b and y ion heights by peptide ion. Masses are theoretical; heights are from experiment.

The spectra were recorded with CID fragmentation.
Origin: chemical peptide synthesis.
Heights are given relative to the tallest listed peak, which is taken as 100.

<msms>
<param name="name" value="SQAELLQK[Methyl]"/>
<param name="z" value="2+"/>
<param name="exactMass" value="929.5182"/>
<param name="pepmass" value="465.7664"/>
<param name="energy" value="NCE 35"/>
<mz>161.128 216.098 287.135 289.187 402.271 416.178 422.250 515.355 529.262 642.346 644.398 715.435 770.404</mz>
<height>2 35 9 4 6 4 3 9 4 4 20 100 5</height>
<assignment>"y1" "b2" "b3" "y2" "y3" "b4" "y7^2" "y4" "b5" "b6" "y5" "y6" "b7"</assignment>
</msms>

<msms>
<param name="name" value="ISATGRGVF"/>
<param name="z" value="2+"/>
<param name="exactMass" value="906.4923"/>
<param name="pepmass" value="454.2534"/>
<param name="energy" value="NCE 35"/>
<mz>166.086 201.123 265.155 272.160 318.677 322.176 354.195 371.714 373.208 397.711 478.277 535.299 586.331 636.346 643.352 707.383 742.421 794.416</mz>
<height>27 35 1 3 1 2 17 29 10 3 2 34 5 38 2 100 57 36</height>
<assignment>"y1" "b2" "y2" "b3" "y6^2" "y3" "y7^2" "b8^2" "b4" "y8^2" "y4" "y5" "b6" "y6" "b7" "y7" "b8" "y8"</assignment>
</msms>

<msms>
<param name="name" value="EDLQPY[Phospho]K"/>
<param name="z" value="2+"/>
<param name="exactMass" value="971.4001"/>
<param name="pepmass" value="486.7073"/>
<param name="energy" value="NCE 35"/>
<mz>147.113 245.077 308.131 358.161 364.673 390.142 422.186 583.272 615.254 728.338 826.302 843.365</mz>
<height>6 15 2 28 15 100 3 3 43 19 4 3</height>
<assignment>"y1" "b2" "y4^2" "b3" "y5^2" "y2" "y6^2" "b5" "y4" "y5" "b6" "y6"</assignment>
</msms>

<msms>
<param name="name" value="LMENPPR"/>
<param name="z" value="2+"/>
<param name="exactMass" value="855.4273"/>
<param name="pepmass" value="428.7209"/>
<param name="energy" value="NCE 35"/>
<mz>175.119 245.132 272.172 306.659 369.224 372.179 374.174 483.267 488.217 612.310 743.350</mz>
<height>2 30 3 5 36 9 12 25 19 100 6</height>
<assignment>"y1" "b2" "y2" "y5^2" "y3" "y6^2" "b3" "y4" "b4" "y5" "y6"</assignment>
</msms>

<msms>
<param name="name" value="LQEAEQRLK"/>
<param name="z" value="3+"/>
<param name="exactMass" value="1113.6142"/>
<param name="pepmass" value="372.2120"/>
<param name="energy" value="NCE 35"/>
<mz>130.602 147.113 242.150 272.682 337.203 416.298 428.220 437.243 442.230 484.762 501.272 544.357 571.272</mz>
<height>5 2 19 16 3 1 33 100 5 2 47 3 2</height>
<assignment>"y2^2" "y1" "b2" "y4^2" "y5^2" "y3" "b7^2" "y7^2" "b4" "b8^2" "y8^2" "y4" "b5"</assignment>
</msms>

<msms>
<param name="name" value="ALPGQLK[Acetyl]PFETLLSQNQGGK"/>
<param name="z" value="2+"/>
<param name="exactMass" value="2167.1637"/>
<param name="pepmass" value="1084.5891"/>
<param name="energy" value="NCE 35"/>
<mz>503.257 580.345 631.316 718.348 750.451 831.432 944.516 992.529 994.572 1045.564 1123.615 1174.606 1337.746 1418.727 1450.830 1588.833 1665.921 1701.917</mz>
<height>2 2 1 4 14 3 2 100 3 3 1 1 2 30 2 5 1 1</height>
<assignment>"y5" "b6" "y6" "y7" "b7" "y8" "y9" "y18^2" "b9" "y10" "b10" "y11" "b12" "y13" "b13" "y14" "b15" "y15"</assignment>
</msms>

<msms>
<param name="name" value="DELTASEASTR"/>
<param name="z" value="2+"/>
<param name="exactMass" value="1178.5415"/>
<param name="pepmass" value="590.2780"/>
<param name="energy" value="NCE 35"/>
<mz>175.119 245.077 276.167 358.161 363.199 434.236 459.209 468.243 530.246 532.765 563.278 617.278 650.310 721.348 746.320 817.357 822.395 904.389 935.479 1005.437</mz>
<height>2 41 20 35 35 47 47 36 31 6 31 16 100 82 20 23 95 28 31 10</height>
<assignment>"y1" "b2" "y2" "b3" "y3" "y4" "b4" "y9^2" "b5" "y10^2" "y5" "b6" "y6" "y7" "b7" "b8" "y8" "b9" "y9" "b10"</assignment>
</msms>

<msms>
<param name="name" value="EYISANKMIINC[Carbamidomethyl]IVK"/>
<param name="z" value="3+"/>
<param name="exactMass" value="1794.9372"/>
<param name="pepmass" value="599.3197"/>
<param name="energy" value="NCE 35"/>
<mz>246.181 260.152 293.113 317.173 359.265 373.715 406.197 430.257 469.226 493.229 495.777 519.296 525.768 559.825 564.266 582.310 616.846 633.339 639.332 652.365 678.309 695.881 719.347 746.423 752.423 775.889 806.404 825.423 833.955 859.507 937.445 990.547 1050.529</mz>
<height>5 4 4 5 3 29 3 13 7 4 7 9 6 8 6 20 23 38 4 15 2 94 4 100 37 3 3 11 3 22 4 2 5</height>
<assignment>"y2" "y4^2" "b2" "y5^2" "y3" "y6^2" "b3" "y7^2" "b8^2" "b4" "y8^2" "y4" "b9^2" "y9^2" "b5" "b10^2" "y10^2" "y5" "b11^2" "y11^2" "b6" "y12^2" "b12^2" "y6" "y13^2" "b13^2" "b7" "b14^2" "y14^2" "y7" "b8" "y8" "b9"</assignment>
</msms>

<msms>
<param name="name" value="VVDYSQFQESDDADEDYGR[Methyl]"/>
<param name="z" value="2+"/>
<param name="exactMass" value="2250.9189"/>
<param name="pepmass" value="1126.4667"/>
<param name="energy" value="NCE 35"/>
<mz>409.219 477.234 524.246 564.266 653.289 692.325 768.316 839.393 844.837 888.353 954.380 967.452 969.885 1027.398 1069.407 1076.932 1096.495 1156.439 1183.527 1285.481 1298.554 1413.580 1484.618 1560.609 1599.645 1688.667 1728.687 1775.699 1843.714</mz>
<height>11 3 9 3 14 10 23 47 6 11 34 22 13 17 33 4 37 100 6 70 10 56 8 61 7 8 4 17 5</height>
<assignment>"y3" "b4" "y4" "b5" "y5" "b6" "y6" "b7" "y14^2" "y15^2" "y8" "b8" "y16^2" "y17^2" "y9" "y18^2" "b9" "y10" "b10" "y11" "b11" "b12" "b13" "y13" "b14" "y14" "b15" "y15" "b16"</assignment>
</msms>

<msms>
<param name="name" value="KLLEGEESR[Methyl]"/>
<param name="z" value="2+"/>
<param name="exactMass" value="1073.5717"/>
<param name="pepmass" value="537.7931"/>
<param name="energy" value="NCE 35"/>
<mz>189.135 242.186 276.167 355.270 360.662 405.209 417.204 473.746 484.313 591.273 670.377 720.316 799.420 833.400 886.452 946.484</mz>
<height>2 8 19 9 1 10 3 1 12 60 6 49 11 100 3 69</height>
<assignment>"y1" "b2" "y2" "b3" "y6^2" "y3" "y7^2" "y8^2" "b4" "y5" "b6" "y6" "b7" "y7" "b8" "y8"</assignment>
</msms>

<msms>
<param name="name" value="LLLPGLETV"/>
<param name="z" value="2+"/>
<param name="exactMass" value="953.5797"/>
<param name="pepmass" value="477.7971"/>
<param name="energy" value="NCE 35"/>
<mz>219.134 227.175 340.259 348.177 437.312 461.261 518.282 607.418 615.335 728.419 736.460 837.508</mz>
<height>5 28 57 26 2 4 2 43 100 3 6 6</height>
<assignment>"y2" "b2" "b3" "y3" "b4" "y4" "y5" "b6" "y6" "y7" "b7" "b8"</assignment>
</msms>

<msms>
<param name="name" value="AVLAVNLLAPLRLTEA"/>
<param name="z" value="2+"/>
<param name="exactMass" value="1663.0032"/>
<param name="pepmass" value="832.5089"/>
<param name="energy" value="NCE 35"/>
<mz>454.302 568.345 616.398 681.429 702.414 723.464 787.985 794.513 796.990 799.467 865.551 870.504 962.603 983.588 1075.687 1096.672 1210.715 1231.788 1309.784 1344.873 1380.821 1445.920</mz>
<height>4 4 4 24 2 10 4 23 2 100 64 83 1 38 7 8 13 13 3 11 2 11</height>
<assignment>"b5" "b6" "b12^2" "b7" "y6" "b14^2" "b15^2" "b8" "y15^2" "y7" "b9" "y8" "b10" "y9" "b11" "y10" "y11" "b12" "y12" "b13" "y13" "b14"</assignment>
</msms>

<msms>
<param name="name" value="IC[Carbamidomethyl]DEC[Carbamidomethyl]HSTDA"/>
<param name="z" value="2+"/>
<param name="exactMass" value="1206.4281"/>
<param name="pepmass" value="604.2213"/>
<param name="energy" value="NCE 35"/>
<mz>205.082 274.122 389.149 393.162 451.660 502.184 518.192 530.221 547.679 559.698 678.222 690.251 815.281 819.294 902.313 934.321 1003.361 1094.351</mz>
<height>3 19 7 2 3 4 4 7 29 100 2 8 7 9 4 55 10 10</height>
<assignment>"y2" "b2" "b3" "y4" "b7^2" "b8^2" "b4" "y5" "y9^2" "b9^2" "b5" "y6" "b6" "y7" "b7" "y8" "b8" "y9"</assignment>
</msms>

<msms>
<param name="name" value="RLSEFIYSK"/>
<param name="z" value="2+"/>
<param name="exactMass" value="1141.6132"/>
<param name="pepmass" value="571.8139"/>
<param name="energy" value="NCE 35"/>
<mz>234.145 397.208 486.267 498.761 510.292 633.336 657.361 746.420 873.435 909.483 986.519 996.515</mz>
<height>30 38 19 5 5 24 14 100 3 84 5 43</height>
<assignment>"y2" "y3" "b4" "b8^2" "y4" "b5" "y5" "b6" "y7" "b7" "y8" "b8"</assignment>
</msms>